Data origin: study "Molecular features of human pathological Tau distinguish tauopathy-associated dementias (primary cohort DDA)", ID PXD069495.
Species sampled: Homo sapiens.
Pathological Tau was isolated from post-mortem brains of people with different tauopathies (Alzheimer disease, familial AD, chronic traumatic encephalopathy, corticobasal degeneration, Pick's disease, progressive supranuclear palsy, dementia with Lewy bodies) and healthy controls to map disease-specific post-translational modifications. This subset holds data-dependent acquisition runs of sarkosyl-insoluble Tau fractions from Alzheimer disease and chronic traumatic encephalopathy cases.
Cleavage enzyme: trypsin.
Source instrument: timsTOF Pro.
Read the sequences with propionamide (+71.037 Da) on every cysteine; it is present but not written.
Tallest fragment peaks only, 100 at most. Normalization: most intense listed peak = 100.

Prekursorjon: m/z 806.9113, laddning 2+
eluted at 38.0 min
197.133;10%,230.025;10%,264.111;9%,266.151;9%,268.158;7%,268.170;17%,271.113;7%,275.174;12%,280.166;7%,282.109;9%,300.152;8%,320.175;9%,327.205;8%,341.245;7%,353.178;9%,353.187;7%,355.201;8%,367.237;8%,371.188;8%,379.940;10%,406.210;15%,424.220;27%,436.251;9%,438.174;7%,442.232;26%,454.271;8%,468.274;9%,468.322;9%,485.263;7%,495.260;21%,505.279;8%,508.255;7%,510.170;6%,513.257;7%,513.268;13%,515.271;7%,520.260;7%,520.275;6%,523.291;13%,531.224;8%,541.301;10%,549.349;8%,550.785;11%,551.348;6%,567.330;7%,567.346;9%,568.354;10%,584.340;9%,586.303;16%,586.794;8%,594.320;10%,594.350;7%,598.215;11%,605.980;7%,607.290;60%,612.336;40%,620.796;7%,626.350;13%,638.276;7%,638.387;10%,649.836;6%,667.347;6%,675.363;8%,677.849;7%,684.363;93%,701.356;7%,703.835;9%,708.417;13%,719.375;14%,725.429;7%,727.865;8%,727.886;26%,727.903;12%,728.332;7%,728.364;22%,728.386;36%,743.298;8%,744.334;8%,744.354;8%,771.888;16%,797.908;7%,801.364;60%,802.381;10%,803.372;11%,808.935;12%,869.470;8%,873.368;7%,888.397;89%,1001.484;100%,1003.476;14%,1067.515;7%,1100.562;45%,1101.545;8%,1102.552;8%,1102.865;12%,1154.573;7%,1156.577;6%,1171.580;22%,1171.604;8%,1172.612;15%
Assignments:
275.174  y2 +QK
520.260  y4 +CA
607.290  y5 +S
744.354  y6 +H
801.364  y7 +G
888.397  y8 +S
1001.484  y9 +L
1100.562  y10 +V
550.785  y10(2+)
1171.580  y11 +A
586.303  y11(2+)
684.363  y13(2+) +PV
727.865  y14(2+) +S
442.232  b5
513.268  b6 +A
612.336  b7 +V
725.429  b8 +L
869.470  b10 +SG
1154.573  y11-NH3
675.363  y13-H2O(2+)
719.375  y14-NH3(2+)
424.220  b5-H2O
495.260  b6-H2O
594.320  b7-H2O
584.340  a7
797.908  precursor-H2O(2+)
355.201  internal-SPVA
367.237  internal-PVAV
Peptide matches:
- ASSPVAVLSGHSCAQK (prob. 99%)
PTMs: only the fixed ones
Formula: C67H113N21O23S
Precursor mass error: +2.6 ppm
Bond coverage: 11 of 15
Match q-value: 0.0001
Species: Homo sapiens